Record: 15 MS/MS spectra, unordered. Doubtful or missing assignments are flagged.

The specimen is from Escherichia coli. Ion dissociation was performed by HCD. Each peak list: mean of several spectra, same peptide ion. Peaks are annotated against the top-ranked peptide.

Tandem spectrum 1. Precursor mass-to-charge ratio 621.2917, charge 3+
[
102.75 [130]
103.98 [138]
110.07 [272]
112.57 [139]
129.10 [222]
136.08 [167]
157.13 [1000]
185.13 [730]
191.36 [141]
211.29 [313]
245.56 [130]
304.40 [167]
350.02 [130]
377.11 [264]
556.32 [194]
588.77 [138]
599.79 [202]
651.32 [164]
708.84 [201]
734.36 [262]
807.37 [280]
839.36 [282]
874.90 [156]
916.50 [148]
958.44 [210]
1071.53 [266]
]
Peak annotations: y6 (734.36) | y8 +SH (958.44) | y9 +I (1071.53) | y11++ +MV (651.32) | y12++ +D (708.84) | y15++ +ATC(+57.02) (874.90) | b2 +LA (185.13) | y1-H2O (129.10) | a2 (157.13) | int. TC(+57.02)D (377.11) | imm(H) (110.07)
Match: LATC(+57.02)DMVISHNPQM(+15.99)TK
Est. probability: 0.90
Modified residues: carbamidomethylation on C4 and oxidation on M14; Cleavages seen: 7 of 15; Order not shown by the fragments: T3-C4, M6-V7, S9-H10, N11-K16

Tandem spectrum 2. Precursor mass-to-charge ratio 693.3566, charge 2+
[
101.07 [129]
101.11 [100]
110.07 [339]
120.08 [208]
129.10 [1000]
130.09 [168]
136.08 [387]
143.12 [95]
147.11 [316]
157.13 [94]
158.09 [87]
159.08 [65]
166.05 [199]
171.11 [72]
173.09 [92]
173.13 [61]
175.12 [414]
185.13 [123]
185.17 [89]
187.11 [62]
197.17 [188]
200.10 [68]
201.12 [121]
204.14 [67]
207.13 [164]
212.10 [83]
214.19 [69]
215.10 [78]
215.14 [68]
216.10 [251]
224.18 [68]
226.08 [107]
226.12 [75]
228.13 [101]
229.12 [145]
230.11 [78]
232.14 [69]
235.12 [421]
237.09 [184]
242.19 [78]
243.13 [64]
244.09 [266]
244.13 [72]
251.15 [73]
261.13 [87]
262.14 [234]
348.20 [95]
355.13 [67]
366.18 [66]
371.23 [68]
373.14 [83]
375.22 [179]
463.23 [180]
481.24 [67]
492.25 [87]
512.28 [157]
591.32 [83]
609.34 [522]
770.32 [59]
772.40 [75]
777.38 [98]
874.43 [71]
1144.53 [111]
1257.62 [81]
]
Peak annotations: y1 +K (147.11) | y2 +D (262.14) | y3 +L (375.22) | y4 +H (512.28) | y5 +P (609.34) | y6 +Y (772.40) | y9 +EDQ (1144.53) | y10 +L (1257.62) | b2 +KL (242.19) | b3 +E (371.23) | b6 +DQY (777.38) | b7 +P (874.43) | y1-H2O (129.10) | y1-NH3 (130.09) | y2-H2O (244.13) | y5-H2O (591.32) | b2-H2O (224.18) | a1 (101.11) | a2 (214.19) | int. PHL (348.20) | int. EDQ-H2O (355.13) | int. HLD (366.18) | int. EDQ (373.14) | int. PHLD (463.23) | imm(Q) (101.07) | imm(H) (110.07) | imm(Y) (136.08)
Match: KLEDQYPHLDK
Est. probability: 0.99
Modified residues: none; Cleavages seen: 9 of 10; Order not shown by the fragments: D4-Q5

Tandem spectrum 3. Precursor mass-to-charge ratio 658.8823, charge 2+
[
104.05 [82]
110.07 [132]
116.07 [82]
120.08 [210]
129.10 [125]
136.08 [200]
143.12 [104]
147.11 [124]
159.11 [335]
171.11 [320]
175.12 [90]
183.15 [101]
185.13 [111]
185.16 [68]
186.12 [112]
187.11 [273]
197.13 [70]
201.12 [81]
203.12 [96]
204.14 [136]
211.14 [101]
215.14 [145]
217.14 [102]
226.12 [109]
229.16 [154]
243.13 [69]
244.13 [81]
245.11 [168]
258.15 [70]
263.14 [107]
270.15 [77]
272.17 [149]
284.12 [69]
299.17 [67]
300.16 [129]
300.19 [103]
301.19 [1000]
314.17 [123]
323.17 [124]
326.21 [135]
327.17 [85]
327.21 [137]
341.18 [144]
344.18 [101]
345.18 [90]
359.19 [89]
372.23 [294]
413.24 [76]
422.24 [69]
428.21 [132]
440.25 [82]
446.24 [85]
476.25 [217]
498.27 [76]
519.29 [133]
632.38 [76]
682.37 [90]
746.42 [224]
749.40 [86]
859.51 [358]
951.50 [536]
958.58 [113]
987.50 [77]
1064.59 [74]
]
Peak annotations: y1 +K (147.11) | y2 +G (204.14) | y3 +P (301.19) | y4 +A (372.23) | y5 +F (519.29) | y6 +L (632.38) | y7 +N (746.42) | y8 +I (859.51) | y9 +V (958.58) | b2 +LG (171.11) | b3 +S (258.15) | b4 +T (359.19) | y1-H2O (129.10) | y2-H2O (186.12) | y2-NH3 (187.11) | b4-H2O (341.18) | b5-H2O (440.25) | a2 (143.12) | int. APG (226.12) | int. GSTV (345.18) | int. NLFA (446.24) | imm(F) (120.08)
Match: LGSTVINLFAPGK
Est. probability: 0.99
Modified residues: none; Cleavages seen: 11 of 12; Order not shown by the fragments: L1-G2

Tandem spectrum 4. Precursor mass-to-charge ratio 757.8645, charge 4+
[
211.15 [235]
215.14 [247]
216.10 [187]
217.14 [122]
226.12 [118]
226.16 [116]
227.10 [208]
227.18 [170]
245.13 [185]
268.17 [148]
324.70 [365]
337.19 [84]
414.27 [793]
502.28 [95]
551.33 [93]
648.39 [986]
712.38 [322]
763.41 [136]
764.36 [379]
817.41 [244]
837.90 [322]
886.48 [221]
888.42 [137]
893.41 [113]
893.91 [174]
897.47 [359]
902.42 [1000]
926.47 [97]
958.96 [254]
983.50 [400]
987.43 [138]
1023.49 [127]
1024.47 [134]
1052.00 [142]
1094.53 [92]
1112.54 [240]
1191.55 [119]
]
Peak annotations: y4 (414.27) | y5 +H (551.33) | y6 +P (648.39) | y6++ (324.70) | y7 +D (763.41) | y8 +Y (926.47) | y9 +G (983.50) | y10 +E (1112.54) | b2 +KP (226.16) | b7 (817.41) | b12++ (764.36) | b13++ +F (837.90) | b14++ +E (902.42) | b15++ +I (958.96) | b16++ +E (1023.49) | b17++ +G (1052.00) | y10-H2O (1094.53) | b3-H2O (337.19) | b14-H2O++ (893.41) | b14-NH3++ (893.91) | int. PE (227.10) | int. PGI (268.17) | int. PHPGI (502.28)
Match: KPESIFDYRFEDFEIEGYDPHPGIK
Est. probability: 0.99
Modified residues: none; Cleavages seen: 12 of 24; Order not shown by the fragments: K1-P2, E3-D7, Y8-D12, P22-K25

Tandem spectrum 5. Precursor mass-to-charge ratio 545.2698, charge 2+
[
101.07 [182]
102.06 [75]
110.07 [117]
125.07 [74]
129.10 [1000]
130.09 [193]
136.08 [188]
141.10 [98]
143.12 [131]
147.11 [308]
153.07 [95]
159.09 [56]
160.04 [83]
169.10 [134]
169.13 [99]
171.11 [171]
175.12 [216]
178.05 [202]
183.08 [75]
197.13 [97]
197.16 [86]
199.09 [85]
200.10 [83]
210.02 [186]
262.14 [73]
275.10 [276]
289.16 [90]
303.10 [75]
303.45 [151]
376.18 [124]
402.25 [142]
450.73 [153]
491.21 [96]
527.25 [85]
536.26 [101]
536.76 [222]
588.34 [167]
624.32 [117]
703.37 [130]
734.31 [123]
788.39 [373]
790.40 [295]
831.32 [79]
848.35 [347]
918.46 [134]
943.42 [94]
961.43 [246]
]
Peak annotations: y1 +K (147.11) | y2 +D (262.14) | y3 +N (376.18) | y4 +D (491.21) | y6 +GW (734.31) | y7 +N (848.35) | y8 +L (961.43) | b8 (943.42) | y1-H2O (129.10) | y1-NH3 (130.09) | y7-NH3 (831.32) | p-H2O++ (536.26) | p-NH3++ (536.76) | imm(W) (159.09)
Match: KLNGWDNDK
Est. probability: 0.99
Modified residues: none; Cleavages seen: 7 of 8; Order not shown by the fragments: G4-W5

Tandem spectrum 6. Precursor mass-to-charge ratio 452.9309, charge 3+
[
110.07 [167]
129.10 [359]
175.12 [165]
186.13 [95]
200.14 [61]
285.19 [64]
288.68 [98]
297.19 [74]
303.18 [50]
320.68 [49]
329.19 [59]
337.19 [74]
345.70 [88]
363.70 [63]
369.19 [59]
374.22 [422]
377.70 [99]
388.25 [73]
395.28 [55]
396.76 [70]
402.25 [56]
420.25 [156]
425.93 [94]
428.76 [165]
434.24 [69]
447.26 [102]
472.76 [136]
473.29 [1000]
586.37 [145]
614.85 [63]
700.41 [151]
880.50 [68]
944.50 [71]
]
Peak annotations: y1 +R (175.12) | y2 +Q (303.18) | y3 +A (374.22) | y4 +V (473.29) | y5 +I (586.37) | y6 +N (700.41) | y8 +PM(+15.99) (944.50) | y8++ (472.76) | y11++ +GKV (614.85) | b2 +KG (186.13) | b6++ (329.19) | y8-CH4SO (880.50) | b3-NH3 (297.19) | b4-H2O (395.28) | b6-NH3++ (320.68) | b7-NH3++ (377.70) | b8-NH3++ (434.24) | p-NH3+++ (447.26) | int. GKV (285.19)
Match: KGKVPM(+15.99)NIVAQR
Est. probability: 0.99
Modified residues: oxidation on M6; Cleavages seen: 9 of 11; Order not shown by the fragments: K3-V4, P5-M6

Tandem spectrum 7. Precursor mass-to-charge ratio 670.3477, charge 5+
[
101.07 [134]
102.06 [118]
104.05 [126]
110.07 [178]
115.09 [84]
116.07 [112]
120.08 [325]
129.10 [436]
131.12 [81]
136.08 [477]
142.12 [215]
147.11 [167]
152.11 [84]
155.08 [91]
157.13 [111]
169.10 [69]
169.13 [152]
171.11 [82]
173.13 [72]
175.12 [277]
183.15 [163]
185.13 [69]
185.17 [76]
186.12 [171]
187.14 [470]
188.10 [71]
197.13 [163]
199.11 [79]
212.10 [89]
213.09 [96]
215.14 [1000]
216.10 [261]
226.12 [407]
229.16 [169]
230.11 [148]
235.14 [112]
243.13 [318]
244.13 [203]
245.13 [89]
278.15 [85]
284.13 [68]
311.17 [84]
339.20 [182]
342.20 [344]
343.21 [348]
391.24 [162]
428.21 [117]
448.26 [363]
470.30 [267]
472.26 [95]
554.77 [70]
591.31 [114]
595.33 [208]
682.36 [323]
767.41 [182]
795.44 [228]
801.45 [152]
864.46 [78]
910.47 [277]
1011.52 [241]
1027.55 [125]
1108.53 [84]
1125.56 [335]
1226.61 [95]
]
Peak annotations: y1 +R (175.12) | y5 (591.31) | y7 +PL (801.45) | y9 +PE (1027.55) | y24+++ (910.47) | b7 (864.46) | y4-NH3++ (244.13) | imm(Q) (101.07) | imm(E) (102.06) | imm(M) (104.05) | imm(H) (110.07) | imm(Y) (136.08)
Match: KLYTLMNVYVAAPDHPIHQEPEPLSEVTR
Est. probability: 0.60

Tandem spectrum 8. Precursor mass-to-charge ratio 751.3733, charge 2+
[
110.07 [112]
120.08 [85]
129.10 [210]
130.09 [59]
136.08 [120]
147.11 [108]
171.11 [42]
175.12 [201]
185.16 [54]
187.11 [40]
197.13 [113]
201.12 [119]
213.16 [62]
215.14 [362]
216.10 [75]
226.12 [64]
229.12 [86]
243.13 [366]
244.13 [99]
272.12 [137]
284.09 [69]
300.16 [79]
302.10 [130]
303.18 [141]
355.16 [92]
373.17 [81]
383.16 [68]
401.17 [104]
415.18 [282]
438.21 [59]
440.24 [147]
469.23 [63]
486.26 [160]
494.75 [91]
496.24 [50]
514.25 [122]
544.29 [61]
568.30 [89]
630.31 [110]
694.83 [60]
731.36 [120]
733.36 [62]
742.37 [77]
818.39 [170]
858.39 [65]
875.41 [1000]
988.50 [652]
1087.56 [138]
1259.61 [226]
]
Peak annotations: y1 +R (175.12) | y3 +GA (303.18) | y4 +H (440.24) | y5 +Q (568.30) | y6 +Y (731.36) | y7 +S (818.39) | y8 +G (875.41) | y8++ (438.21) | y9 +L (988.50) | y9++ (494.75) | y10 +V (1087.56) | y10++ (544.29) | y12 +GD (1259.61) | y12++ (630.31) | y13++ +E (694.83) | b2 +LE (243.13) | b3 +G (300.16) | b4 +D (415.18) | b5 +V (514.25) | y8-NH3 (858.39) | b5-H2O (496.24) | a2 (215.14) | a5 (486.26) | p-H2O++ (742.37) | int. LG (171.11) | int. VL-CO (185.16) | int. VL (213.16) | int. GDV (272.12) | int. EGD-H2O (284.09) | int. EGD (302.10) | int. EGDV (401.17) | imm(H) (110.07) | imm(Y) (136.08) | b2 M+1 (244.13)
Match: LEGDVLGSYQHGAR
Est. probability: 0.99
Modified residues: none; Cleavages seen: 12 of 13; Order not shown by the fragments: G12-A13

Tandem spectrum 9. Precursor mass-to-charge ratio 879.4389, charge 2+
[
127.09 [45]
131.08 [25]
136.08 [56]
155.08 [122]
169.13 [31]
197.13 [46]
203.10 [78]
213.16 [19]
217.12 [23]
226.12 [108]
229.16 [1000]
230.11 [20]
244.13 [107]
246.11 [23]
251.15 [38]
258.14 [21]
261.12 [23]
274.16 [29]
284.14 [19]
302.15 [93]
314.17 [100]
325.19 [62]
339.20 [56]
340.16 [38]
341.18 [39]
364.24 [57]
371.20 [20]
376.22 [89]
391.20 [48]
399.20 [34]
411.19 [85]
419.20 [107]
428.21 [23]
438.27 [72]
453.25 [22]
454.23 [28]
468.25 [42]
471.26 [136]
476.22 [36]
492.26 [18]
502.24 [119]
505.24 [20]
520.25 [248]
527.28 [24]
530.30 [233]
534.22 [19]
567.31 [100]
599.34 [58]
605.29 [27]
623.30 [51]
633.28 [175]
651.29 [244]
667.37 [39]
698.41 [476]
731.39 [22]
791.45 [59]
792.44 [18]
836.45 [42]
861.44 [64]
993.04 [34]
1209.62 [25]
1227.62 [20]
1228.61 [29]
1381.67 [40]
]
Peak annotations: b2 +LH (251.15) | b3 +L (364.24) | b7 (791.45) | b11 (1209.62) | b13 +DG (1381.67) | y3-H2O (246.11) | imm(Y) (136.08) | b7 M+1 (792.44)
Match: LHLIANEPGTYDGISAS
Est. probability: 0.90
Modified residues: none; Cleavages seen: 5 of 16; Order not shown by the fragments: L1-H2, I4-E7, P8-Y11, D12-G13, I14-S17

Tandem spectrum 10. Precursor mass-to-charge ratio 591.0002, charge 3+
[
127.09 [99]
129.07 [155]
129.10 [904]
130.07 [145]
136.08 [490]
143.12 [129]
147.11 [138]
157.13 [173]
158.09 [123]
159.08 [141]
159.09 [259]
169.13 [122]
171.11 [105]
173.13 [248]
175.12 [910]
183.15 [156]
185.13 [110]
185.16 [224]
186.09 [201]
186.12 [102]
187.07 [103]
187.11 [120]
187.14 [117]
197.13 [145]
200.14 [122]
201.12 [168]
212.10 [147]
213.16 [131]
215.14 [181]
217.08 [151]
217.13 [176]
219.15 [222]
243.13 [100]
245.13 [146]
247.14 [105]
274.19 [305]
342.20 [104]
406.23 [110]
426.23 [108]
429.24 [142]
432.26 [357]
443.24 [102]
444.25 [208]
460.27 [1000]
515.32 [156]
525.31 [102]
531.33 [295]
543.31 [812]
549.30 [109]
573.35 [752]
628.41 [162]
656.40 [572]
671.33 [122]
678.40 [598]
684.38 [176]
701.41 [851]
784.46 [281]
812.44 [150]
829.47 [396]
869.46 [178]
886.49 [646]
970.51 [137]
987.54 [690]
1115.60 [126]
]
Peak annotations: y1 +R (175.12) | y2 +V (274.19) | y3 +W (460.27) | y4 +I (573.35) | y5 +Q (701.41) | y6 +Q (829.47) | y7 +G (886.49) | y8 +T (987.54) | y9 +Q (1115.60) | b4 (444.25) | b5 +V (543.31) | b6 +L (656.40) | b7 +Q (784.46) | y1-NH3 (158.09) | y5-NH3 (684.38) | y6-NH3 (812.44) | y7-NH3 (869.46) | y8-NH3 (970.51) | y9-H2O++ (549.30) | b4-H2O (426.23) | b5-H2O (525.31) | a5 (515.32) | a6 (628.41) | int. TG (159.08) | int. VT-CO (173.13) | int. VL-CO (185.16) | int. GQ (186.09) | int. VT (201.12) | int. VL (213.16) | int. TD (217.08) | int. TDVL (429.24) | imm(W) (159.09)
Match: KVTDVLQTGQQIWVR
Est. probability: 0.99
Modified residues: none; Cleavages seen: 11 of 14; Order not shown by the fragments: K1-D4

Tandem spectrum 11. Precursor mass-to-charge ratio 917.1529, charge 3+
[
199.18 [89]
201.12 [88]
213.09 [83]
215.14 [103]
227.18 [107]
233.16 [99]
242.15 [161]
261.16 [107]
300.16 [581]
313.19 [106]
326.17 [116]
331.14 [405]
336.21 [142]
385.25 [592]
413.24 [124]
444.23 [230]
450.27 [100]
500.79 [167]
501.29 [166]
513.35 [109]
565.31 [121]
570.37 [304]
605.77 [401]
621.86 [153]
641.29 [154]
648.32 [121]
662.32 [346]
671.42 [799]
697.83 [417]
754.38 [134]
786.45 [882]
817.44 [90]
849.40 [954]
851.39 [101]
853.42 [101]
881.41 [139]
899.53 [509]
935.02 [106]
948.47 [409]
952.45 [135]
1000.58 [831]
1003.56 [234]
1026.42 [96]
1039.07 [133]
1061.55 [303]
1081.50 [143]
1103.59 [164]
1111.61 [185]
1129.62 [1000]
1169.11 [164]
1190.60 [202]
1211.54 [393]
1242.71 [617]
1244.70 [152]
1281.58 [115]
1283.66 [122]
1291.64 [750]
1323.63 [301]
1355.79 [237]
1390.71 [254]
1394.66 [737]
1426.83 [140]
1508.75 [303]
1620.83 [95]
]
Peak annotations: y3 +PIR (385.25) | y4 +K (513.35) | y5 +G (570.37) | y6 +T (671.42) | y6++ (336.21) | y7 +D (786.45) | y8 +L (899.53) | y8++ (450.27) | y9 +T (1000.58) | y9++ (500.79) | y10 +E (1129.62) | y10++ (565.31) | y11 +L (1242.71) | y11++ (621.86) | y12 +L (1355.79) | y13 +A (1426.83) | y17++ (935.02) | y18++ +H (1003.56) | y19++ +A (1039.07) | y20++ +E (1103.59) | y21++ +M (1169.11) | y22+++ +L (817.44) | b3 +LAD (300.16) | b4 +L (413.24) | b8 (881.41) | b9 +A (952.45) | b10 +E (1081.50) | b11++ +E (605.77) | b12 +L (1323.63) | b12++ (662.32) | b13 +A (1394.66) | b13++ (697.83) | b14++ +L (754.38) | b15 +L (1620.83) | y10-H2O (1111.61) | a8 (853.42) | int. LL-CO (199.18) | int. TL (215.14) | int. LL (227.18) | y9++ M+1 (501.29)
Match: LADLMEAHAEELALLETLDTGKPIR
Est. probability: 0.99
Modified residues: none; Cleavages seen: 20 of 24; Order not shown by the fragments: L1-D3, P23-R25

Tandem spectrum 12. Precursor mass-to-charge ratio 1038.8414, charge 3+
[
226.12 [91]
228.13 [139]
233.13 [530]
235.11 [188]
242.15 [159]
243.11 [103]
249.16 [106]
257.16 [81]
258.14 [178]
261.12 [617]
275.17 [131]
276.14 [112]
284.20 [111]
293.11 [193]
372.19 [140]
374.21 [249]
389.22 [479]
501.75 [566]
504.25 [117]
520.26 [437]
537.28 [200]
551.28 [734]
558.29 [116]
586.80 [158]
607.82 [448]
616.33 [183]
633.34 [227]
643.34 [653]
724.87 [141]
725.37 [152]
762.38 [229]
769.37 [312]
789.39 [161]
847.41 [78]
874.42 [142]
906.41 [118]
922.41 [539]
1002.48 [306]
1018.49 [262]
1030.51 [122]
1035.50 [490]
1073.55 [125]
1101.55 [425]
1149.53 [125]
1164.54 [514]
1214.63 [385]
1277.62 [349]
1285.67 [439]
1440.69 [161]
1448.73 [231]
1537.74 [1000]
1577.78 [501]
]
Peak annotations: y2 +QK (275.17) | y3 +N (389.22) | y4 +M (520.26) | y5 +I (633.34) | y6 +E (762.38) | y7 +C(+57.02) (922.41) | y8 +L (1035.50) | y9 +E (1164.54) | y10 +L (1277.62) | y11 +Y (1440.69) | y12 +P (1537.74) | y12++ (769.37) | b7 (874.42) | b8 +Q (1002.48) | b8++ (501.75) | b9 +V (1101.55) | b9++ (551.28) | b10 +L (1214.63) | b10++ (607.82) | b11 +A (1285.67) | b11++ (643.34) | b12 +Y (1448.73) | b12++ (724.87) | b13 +E (1577.78) | b13++ (789.39) | y2-H2O (257.16) | y2-NH3 (258.14) | y3-NH3 (372.19) | a9 (1073.55) | int. QV (228.13) | int. PY-CO (233.13) | int. AY (235.11) | int. NQ (243.11) | int. PY (261.12) | int. FQ (276.14) | int. VLA (284.20) | int. YE (293.11) | int. PYL (374.21) | int. PYLEL (616.33) | b12++ M+1 (725.37)
Match: KLSHTC(+57.02)FQVLAYEPYLELC(+57.02)EIMNQK
Est. probability: 0.99
Modified residues: carbamidomethylation on C6 and carbamidomethylation on C19; Cleavages seen: 17 of 24; Order not shown by the fragments: K1-F7, Q24-K25

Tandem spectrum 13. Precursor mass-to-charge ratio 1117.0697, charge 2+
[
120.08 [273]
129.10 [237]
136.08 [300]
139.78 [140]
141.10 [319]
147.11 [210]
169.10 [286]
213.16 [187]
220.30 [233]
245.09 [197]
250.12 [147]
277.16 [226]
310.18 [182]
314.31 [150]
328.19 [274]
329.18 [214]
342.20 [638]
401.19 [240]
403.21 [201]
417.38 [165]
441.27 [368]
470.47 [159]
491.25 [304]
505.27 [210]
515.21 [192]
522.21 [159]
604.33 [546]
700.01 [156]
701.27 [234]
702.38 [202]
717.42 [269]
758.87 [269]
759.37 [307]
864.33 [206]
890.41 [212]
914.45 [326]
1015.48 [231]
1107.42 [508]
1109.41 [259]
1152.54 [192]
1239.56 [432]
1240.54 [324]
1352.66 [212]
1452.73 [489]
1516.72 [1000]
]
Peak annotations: y4 (403.21) | y6 +IW (702.38) | y8 +PD (914.45) | y14 (1516.72) | y14++ (758.87) | b3 +LDL (342.20) | b4 +V (441.27) | b5 +Y (604.33) | b6 +L (717.42) | y14-CH4SO (1452.73) | int. DLV (328.19) | int. PM(+15.99)GV (401.19) | int. DLVY (491.25) | imm(Y) (136.08) | y14++ M+1 (759.37)
Match: LDLVYLPM(+15.99)GVTTPDIWGGNR
Est. probability: 0.90
Modified residues: oxidation on M8; Cleavages seen: 7 of 19; Order not shown by the fragments: L1-L3, P7-T12, P13-D14, I15-W16, G17-R20

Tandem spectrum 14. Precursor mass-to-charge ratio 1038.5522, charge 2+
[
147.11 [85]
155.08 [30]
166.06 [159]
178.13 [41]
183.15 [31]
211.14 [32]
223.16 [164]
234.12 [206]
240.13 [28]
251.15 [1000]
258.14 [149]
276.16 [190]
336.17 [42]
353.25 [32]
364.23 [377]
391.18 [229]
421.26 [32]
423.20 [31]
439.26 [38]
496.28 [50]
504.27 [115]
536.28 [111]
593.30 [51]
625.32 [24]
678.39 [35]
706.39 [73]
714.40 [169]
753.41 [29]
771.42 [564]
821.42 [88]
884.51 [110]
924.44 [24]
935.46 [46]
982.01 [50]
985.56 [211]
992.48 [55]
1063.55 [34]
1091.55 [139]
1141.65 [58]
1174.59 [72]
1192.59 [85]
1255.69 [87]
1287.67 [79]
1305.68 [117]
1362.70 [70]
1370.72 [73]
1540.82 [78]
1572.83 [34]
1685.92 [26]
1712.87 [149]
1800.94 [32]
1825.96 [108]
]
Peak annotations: y1 +K (147.11) | y2 +E (276.16) | y3 +D (391.18) | y4 +I (504.27) | y6 +PL (714.40) | y7 +G (771.42) | y8 +I (884.51) | y9 +T (985.56) | y11 +GV (1141.65) | y12 +N (1255.69) | y13 +D (1370.72) | y15 +GL (1540.82) | y17 +GD (1712.87) | y18 +I (1825.96) | y19++ +H (982.01) | b2 +LH (251.15) | b3 +I (364.23) | b4 +G (421.26) | b5 +D (536.28) | b6 +G (593.30) | b7 +L (706.39) | b8 +D (821.42) | b9 +N (935.46) | b10 +G (992.48) | b11 +V (1091.55) | b12 +T (1192.59) | b13 +I (1305.68) | b14 +G (1362.70) | b16 +PL (1572.83) | b17 +I (1685.92) | b18 +D (1800.94) | y2-H2O (258.14) | y7-H2O (753.41) | b12-H2O (1174.59) | b13-H2O (1287.67) | a2 (223.16) | a7 (678.39) | a11 (1063.55) | int. GP (155.08) | int. PL-CO (183.15) | int. PL (211.14) | int. HIGD (423.20) | int. PLID (439.26)
Match: LHIGDGLDNGVTIGPLIDEK
Est. probability: 0.99
Modified residues: none; Cleavages seen: 18 of 19; Order not shown by the fragments: P15-L16

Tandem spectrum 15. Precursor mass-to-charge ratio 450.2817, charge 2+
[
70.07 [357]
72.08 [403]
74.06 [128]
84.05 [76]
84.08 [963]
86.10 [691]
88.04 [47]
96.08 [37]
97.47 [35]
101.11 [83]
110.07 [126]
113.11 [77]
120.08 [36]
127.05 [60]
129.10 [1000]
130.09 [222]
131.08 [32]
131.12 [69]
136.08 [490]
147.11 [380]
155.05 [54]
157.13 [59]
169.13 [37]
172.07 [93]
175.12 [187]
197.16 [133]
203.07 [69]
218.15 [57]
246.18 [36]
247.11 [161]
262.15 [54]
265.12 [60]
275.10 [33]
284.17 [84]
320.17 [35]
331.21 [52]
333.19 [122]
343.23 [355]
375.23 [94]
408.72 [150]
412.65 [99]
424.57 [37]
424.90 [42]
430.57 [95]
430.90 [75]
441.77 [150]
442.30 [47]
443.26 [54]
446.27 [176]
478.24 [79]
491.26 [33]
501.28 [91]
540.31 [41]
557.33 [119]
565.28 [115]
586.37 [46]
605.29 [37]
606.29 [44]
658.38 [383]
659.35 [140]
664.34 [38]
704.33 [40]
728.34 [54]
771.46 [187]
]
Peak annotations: y1 +K (147.11) | y2 +V (246.18) | y3 +P (343.23) | y4 +V (442.30) | y6 +SE (658.38) | y7 +I (771.46) | b5 (557.33) | y1-H2O (129.10) | y1-NH3 (130.09) | b5-NH3 (540.31) | a1 (101.11) | p-NH3++ (441.77) | imm(P) (70.07) | imm(V) (72.08) | imm(E-H2O) (84.05) | imm(K-NH3) (84.08) | imm(L/I) (86.10)
Match: KISEVPVK
Est. probability: 0.99
Modified residues: none; Cleavages seen: 6 of 7; Order not shown by the fragments: S3-E4